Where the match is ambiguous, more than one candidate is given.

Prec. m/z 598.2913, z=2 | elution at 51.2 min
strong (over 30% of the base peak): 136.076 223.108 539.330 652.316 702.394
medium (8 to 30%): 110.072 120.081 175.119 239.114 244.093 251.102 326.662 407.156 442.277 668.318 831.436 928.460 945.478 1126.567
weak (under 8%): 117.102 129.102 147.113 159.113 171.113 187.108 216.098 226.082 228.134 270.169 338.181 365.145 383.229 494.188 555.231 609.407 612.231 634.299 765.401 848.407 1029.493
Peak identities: 136.076 = imm(Y); 171.113 = int LG; 175.119 = y(1); 216.098 = int NE-CO; 223.108 = a(2); 226.082 = int NE-H2O; 244.093 = int NE; 251.102 = b(2); 270.169 = y(5)++; 365.145 = b(3); 407.156 = int YNE; 442.277 = y(4); 494.188 = b(4); 539.330 = y(5); 702.394 = y(6); 831.436 = y(7); 928.460 = y(8)-NH3; 945.478 = y(8)
Ranked matches:
  SYNEYPPLGR | 0.99
Calculated monoisotopic mass: 1194.5669 Da
Error: +0.9 ppm
Share of listed intensity explained: 63%
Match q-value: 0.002
Termini: one end was not made by the enzyme
Residues whose order the peaks leave open: S1-Y2, P7-G9

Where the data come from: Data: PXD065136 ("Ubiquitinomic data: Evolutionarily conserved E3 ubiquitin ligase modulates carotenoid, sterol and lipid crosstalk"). Source species: Phaffia rhodozyma. Sample conditions: strain: CBS 6938; genotype: wild type; material: cells; time: 12 h culture; extract: K-ε-GG ubiquitin remnant peptide enrichment. Digestion: trypsin. Measured on Q Exactive HF-X (HCD).